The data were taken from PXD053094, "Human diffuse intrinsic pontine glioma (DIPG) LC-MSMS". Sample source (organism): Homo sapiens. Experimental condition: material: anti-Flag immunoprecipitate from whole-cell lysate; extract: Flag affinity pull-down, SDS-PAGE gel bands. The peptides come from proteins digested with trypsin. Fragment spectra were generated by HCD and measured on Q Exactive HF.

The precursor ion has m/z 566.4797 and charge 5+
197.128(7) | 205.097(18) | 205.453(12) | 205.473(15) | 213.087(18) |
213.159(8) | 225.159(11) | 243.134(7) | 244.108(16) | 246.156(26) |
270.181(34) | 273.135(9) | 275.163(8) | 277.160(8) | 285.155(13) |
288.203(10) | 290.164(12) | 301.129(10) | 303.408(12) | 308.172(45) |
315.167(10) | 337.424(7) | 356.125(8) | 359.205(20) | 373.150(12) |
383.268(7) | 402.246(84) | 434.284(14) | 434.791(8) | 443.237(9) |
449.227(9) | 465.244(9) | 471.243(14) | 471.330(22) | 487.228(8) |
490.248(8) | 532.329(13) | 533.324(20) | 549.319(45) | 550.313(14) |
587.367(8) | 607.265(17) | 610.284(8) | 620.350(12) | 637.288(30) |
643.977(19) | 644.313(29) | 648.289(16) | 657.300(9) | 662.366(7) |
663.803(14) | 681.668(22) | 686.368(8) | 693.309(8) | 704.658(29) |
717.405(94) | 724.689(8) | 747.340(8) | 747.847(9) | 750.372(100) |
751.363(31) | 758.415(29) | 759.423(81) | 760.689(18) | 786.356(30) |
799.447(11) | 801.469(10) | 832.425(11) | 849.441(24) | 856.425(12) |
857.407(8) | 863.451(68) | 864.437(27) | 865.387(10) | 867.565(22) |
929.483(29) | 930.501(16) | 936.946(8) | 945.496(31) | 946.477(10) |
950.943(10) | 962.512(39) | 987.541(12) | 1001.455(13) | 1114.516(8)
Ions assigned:
m/z 246.156: y2
m/z 402.246: y4
m/z 549.319: y5
m/z 275.163: y5++
m/z 620.350: y6
m/z 717.405: y7
m/z 359.205: y7++
m/z 832.425: y8
m/z 929.483: y9
m/z 465.244: y9++
m/z 643.977: y17+++
m/z 681.668: y18+++
m/z 724.689: y19+++
m/z 308.172: b3
m/z 786.356: b6
m/z 704.658: b17+++
m/z 760.689: b19+++
m/z 290.164: b3-H2O
m/z 644.313: y17+++ 13C
Suggested sequence: GIHYWELTVDRYDNHPDPAFGVAR (prob. 99%)
PTMs: none; Formula: C129H182N36O37; Monoisotopic mass: 2827.3467 Da; Precursor mass error: +5.5 ppm; Intensity explained: 33%; Backbone bonds with an ion: 11 of 23; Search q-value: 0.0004; Protein: E3 ubiquitin-protein ligase TRIM9 (TRIM9, Q9C026); Measured neutral mass: 2827.362 Da; Residues whose order the peaks leave open: G1-H3, Y4-W5, T8-H15, G21-V22, A23-R24